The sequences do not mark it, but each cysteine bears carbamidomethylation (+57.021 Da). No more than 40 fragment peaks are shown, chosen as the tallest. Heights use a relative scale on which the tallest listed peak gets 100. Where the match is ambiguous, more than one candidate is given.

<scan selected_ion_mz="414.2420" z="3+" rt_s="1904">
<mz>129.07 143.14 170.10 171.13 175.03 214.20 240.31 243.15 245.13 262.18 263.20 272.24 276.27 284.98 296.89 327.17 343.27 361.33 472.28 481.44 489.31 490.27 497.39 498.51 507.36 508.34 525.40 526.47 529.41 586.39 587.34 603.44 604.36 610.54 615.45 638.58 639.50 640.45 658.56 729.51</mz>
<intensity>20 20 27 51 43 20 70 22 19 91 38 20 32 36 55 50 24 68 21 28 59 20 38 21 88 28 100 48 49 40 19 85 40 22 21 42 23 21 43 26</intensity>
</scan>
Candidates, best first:
1. GRLPTINQVSR, probability 99%
Calculated monoisotopic mass: 1239.7048 Da
Explained intensity: 45%
Bonds covered: 8 of 10
Protein's organism: Methylorubrum extorquens
Ion assignments:
ion	m/z
y1+	175.03
b2+	214.20
y2-NH3+ or y4++	245.13
y2+	262.18
b3+	327.17
y3-H2O+	343.27
y3+	361.33
y4-NH3+	472.28
b9-H2O++	481.44
y4+	489.31
b5+	525.40
y5+	603.44
y5+ 13C	604.36
b6+	638.58
b6+ 13C	639.50

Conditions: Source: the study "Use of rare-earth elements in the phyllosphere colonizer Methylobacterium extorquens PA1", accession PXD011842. The sample was obtained from Methylorubrum extorquens PA1. Sample details: strain: PA1; material: bacterial cells. Digestion enzyme: trypsin. Setup: Orbitrap Fusion, HCD. MS2 resolution: low (0.5 m/z tolerance).